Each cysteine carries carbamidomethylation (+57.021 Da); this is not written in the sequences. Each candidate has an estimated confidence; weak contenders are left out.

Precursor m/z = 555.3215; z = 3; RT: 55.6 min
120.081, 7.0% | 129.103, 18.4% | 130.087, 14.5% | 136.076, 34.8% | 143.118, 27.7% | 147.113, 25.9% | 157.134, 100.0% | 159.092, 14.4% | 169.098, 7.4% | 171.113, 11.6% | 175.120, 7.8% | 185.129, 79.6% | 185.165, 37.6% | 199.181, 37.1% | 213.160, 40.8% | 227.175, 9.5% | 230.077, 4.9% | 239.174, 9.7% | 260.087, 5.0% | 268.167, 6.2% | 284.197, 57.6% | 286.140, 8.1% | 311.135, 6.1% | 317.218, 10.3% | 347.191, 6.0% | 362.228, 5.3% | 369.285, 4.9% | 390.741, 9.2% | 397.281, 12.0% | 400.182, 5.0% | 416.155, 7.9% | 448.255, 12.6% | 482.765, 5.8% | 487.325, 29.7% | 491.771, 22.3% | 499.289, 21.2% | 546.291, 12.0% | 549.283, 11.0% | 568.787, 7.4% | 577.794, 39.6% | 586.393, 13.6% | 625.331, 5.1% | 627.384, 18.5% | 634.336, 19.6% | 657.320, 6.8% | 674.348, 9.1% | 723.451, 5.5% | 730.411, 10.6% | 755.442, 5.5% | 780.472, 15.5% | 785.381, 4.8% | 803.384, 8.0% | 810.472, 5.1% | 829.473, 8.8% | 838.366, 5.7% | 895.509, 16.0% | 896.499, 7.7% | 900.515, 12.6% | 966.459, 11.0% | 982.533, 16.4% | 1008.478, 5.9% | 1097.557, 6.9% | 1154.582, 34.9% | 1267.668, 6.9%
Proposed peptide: AIVLIGDSN[+0.9840]GHVGLGIK, probability 0.99
Mods: deamidation on N9
Theoretical neutral mass: 1662.9305 Da
Precursor error: +7.3 ppm
Cleavages seen: 13 of 16
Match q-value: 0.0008
Source protein: Small ribosomal subunit protein uS5 (BJF96_g712, A0A2J8FMG1)
Position in protein: 108-124
Species: Verticillium dahliae
Fragment matches:
a2 157.134
b2 185.129
b3 284.197
IV internal 213.160
y12^2 577.794
IV-28 internal 185.165
LI-28 internal 199.181
y12 1154.582
y5 487.325
IG-28 internal 143.118
y1 147.113
y10^2 491.771
y13^2 634.336
y1-18 129.103
y10 982.533
y9 895.509
y8 780.472
y1-17 130.087
y6 586.393
y9^2 448.255
b4 397.281
IG internal 171.113
y11^2 549.283
y3 317.218
LI internal 227.175
y8^2 390.741
IGD internal 286.140
y12-18^2 568.787
y13 1267.668
y11 1097.557
y10-18^2 482.765
y7 723.451
y7^2 362.228
y13-18^2 625.331
GDS internal 260.087
a4 369.285

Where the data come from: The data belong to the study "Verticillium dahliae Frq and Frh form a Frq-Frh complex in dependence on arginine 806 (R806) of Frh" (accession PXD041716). This one is from Verticillium dahliae JR2. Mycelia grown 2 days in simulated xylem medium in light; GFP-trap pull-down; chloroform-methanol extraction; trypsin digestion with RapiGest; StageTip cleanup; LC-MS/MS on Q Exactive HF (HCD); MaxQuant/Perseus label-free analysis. Sample details: strain: JR2; material: mycelium; medium: simulated xylem medium (liquid); time: 2 days. enzyme=trypsin. Recorded with HCD fragmentation (instrument: Q Exactive HF).